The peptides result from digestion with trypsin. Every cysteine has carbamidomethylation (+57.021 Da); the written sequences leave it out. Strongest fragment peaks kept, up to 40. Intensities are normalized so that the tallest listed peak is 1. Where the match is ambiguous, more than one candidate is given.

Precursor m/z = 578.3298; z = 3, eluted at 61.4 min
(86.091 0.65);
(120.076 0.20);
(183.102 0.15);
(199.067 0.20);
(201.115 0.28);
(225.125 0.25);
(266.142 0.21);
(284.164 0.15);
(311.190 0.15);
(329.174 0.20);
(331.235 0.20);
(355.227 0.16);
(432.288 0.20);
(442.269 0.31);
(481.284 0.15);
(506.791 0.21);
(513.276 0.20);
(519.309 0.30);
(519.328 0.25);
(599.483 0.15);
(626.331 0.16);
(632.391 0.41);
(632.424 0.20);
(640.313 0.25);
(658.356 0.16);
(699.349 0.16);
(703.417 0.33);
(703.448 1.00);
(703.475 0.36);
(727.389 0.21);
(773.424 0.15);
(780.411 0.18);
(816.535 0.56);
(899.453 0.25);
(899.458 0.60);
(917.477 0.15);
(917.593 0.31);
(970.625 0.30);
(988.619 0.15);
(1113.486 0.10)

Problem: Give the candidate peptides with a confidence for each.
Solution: IQSLSESATIAISTLAK, probability 0.99

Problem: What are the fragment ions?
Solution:
225.125	b2-NH3
329.174	b3
331.235	y3
432.288	y4
442.269	b4
519.309	y5
632.391	y6
640.313	b6-H2O
658.356	b6
703.448	y7
727.389	b7-H2O
816.535	y8
899.453	b9-H2O
917.477	b9
917.593	y9
970.625	y10-H2O
988.619	y10

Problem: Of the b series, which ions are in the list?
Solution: b3, b4, b6 and b9.

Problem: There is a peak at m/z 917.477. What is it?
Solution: m/z 917.477 is identified as b9, representing the first 9 residues (IQSLSESAT), charge 1+.

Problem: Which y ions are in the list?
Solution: y3, y4, y5, y6, y7, y8, y9 and y10.

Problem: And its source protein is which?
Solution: Aminotransferase (RGC53_05650, A0AAW8XHL7, Helicobacter pylori), residues 7 to 23 (other genes whose proteins hold it: 11).